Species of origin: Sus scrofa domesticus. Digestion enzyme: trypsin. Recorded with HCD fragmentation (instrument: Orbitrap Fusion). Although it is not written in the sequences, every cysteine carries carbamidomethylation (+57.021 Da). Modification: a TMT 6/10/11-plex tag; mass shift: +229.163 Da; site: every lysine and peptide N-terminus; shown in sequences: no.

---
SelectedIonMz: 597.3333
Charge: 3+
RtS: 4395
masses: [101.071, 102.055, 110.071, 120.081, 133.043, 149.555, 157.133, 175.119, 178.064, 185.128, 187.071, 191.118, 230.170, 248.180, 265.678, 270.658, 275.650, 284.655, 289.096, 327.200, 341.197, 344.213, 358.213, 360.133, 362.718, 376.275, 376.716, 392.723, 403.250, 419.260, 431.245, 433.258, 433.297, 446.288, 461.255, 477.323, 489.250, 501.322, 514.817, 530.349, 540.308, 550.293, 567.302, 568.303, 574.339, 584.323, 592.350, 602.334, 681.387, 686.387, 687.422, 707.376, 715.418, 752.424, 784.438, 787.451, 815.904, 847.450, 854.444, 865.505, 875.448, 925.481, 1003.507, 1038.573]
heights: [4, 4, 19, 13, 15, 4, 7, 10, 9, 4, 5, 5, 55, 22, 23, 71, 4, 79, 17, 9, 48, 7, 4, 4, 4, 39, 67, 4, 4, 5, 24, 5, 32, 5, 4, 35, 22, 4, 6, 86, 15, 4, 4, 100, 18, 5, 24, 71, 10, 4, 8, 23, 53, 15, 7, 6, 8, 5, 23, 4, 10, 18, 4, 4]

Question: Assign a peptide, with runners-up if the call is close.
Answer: NSHIAIAFDDTK, 99%

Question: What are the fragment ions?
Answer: 110.071 = immonium H, 120.081 = immonium F, 157.133 = internal IA-CO, 185.128 = internal IA, 230.170 = intact tag, 275.650 = b3-H2O^2+, 284.655 = b3^2+, 341.197 = b4^2+, 344.213 = b1, 376.275 = y1, 376.716 = b5^2+, 403.250 = a2, 431.245 = b2, 433.258 = b6^2+, 477.323 = y2, 540.308 = a3, 550.293 = b3-H2O, 568.303 = b3, 574.339 = y3-H2O, 592.350 = y3, 681.387 = b4, 707.376 = y4, 752.424 = b5, 854.444 = y5, 865.505 = b6, 925.481 = y6, 1038.573 = y7
Probable second peptide in the scan: DGSLICQAGEPGK [z=3] - 433.297 = y2, 489.250 = b3, 530.349 = y3, 602.334 = b4, 715.418 = b5, 787.451 = y6, 875.448 = b6, 1003.507 = b7